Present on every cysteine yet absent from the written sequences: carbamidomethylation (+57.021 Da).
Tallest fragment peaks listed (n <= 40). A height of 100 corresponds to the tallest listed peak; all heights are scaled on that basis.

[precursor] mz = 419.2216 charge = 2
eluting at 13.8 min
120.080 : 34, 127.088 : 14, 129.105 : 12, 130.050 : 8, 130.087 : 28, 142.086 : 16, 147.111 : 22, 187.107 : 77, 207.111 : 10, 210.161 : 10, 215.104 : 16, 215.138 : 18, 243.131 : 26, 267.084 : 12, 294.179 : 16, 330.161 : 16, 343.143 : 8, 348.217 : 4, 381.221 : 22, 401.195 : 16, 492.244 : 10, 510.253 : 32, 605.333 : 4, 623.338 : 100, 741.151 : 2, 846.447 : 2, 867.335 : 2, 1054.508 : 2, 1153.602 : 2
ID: DVLESFK
P(correct): 0.85
Other possibilities: DVLDTFK 0.05
The fragments do not clearly separate these candidates.
Formula: C38H60N8O13
Theoretical neutral mass: 836.4280 Da
Mass error: +0.8 ppm
Matched intensity: 71%
Neutral mass: 836.429 Da
Residues whose order the peaks leave open: D1-V2, E4-S5
Annotation (first sequence): 147.111 = y1+, 294.179 = y2+, 510.253 = y4+, 623.338 = y5+, 215.104 = b2+, 130.087 = y1-NH3+, 492.244 = y4-H2O+, 605.333 = y5-H2O+, 187.107 = a2+, 215.138 = internal LE-CO, 243.131 = internal LE, 120.080 = immonium F

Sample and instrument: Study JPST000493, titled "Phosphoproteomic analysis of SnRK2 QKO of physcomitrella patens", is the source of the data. The sample: organism: Physcomitrella patens. Proteolysis was carried out with trypsin. Instrument: TripleTOF 5600.